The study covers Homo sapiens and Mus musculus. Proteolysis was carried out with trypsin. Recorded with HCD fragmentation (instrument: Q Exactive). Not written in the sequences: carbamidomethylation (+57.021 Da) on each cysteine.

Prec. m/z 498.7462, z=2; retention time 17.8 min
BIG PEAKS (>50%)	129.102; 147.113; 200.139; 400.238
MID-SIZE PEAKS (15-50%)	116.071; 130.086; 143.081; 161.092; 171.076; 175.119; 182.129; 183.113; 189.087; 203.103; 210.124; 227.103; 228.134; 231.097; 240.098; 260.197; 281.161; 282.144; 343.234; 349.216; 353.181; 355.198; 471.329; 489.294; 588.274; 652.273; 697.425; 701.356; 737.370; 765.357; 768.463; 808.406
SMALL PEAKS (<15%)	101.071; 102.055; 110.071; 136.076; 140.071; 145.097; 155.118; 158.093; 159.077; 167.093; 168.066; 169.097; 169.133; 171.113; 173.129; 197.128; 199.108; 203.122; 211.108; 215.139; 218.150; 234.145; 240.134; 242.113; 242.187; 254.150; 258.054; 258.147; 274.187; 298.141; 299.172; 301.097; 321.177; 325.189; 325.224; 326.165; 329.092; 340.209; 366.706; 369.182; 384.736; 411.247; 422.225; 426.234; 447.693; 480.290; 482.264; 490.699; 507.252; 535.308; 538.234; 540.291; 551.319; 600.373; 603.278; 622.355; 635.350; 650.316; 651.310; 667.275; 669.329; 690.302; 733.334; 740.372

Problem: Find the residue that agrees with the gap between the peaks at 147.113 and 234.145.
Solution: The difference is 87.032, which corresponds to serine (S), residue mass 87.032.

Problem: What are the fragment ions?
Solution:
147.113: y_1 +K
234.145: y_2 +S
321.177: y_3 +S
422.225: y_4 +T
535.308: y_5 +L
737.370: y_7 +SD
808.406: y_8 +A
189.087: b_2 +ST
129.102: y_1-H2O
130.086: y_1-NH3
171.076: b_2-H2O
242.113: b_3-H2O
161.092: a_2

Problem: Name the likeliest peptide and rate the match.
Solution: STASDLTSSK 0.99

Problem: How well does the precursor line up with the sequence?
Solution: The calculated m/z equals 498.7458; accordingly, the error equals +0.7 ppm.